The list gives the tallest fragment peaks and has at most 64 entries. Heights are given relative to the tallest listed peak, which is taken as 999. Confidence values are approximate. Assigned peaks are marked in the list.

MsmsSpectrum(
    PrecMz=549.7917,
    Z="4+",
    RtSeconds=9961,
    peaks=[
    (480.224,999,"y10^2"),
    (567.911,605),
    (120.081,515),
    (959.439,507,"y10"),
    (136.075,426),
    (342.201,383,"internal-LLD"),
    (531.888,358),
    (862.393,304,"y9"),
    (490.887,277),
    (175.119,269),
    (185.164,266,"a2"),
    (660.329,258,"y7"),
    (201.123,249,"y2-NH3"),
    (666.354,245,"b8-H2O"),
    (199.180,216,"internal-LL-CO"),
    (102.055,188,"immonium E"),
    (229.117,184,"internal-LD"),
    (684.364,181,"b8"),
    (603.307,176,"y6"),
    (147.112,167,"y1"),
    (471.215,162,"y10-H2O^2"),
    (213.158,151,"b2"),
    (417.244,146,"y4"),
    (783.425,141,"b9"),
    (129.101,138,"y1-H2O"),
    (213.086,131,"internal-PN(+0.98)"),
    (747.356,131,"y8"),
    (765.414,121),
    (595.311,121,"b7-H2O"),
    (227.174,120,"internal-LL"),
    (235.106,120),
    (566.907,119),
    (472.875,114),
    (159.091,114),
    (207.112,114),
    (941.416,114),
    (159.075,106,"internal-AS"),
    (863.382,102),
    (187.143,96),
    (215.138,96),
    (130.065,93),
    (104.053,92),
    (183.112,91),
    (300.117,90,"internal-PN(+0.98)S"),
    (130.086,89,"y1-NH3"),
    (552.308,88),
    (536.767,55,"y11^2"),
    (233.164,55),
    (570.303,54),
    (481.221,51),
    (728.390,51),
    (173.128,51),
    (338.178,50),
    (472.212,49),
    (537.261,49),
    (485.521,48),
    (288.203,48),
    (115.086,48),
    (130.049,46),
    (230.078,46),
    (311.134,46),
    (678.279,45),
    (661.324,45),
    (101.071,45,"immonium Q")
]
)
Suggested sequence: LVGQGASAVLLDLPN(+0.98)SGGEAQAK - high
Elemental formula: C94H158N26O34 | Calculated monoisotopic mass: 2195.1434 Da | From protein: 3-hydroxyacyl-CoA dehydrogenase type-2 (HSD17B10, Q99714) | Position in protein: 30-52 | Organism: Homo sapiens | Order taken from the database: L1-V2, G3-A8, L10-D12, G18-E19, A20-A22

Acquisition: Source organism: Homo sapiens. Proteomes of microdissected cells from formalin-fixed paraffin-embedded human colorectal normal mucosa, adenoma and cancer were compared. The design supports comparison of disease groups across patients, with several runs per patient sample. Sample details: material: colorectal tissue, microdissected cells (FFPE); clinical group: cancer. Peptides were generated by digestion with trypsin. Fragmentation was done with HCD.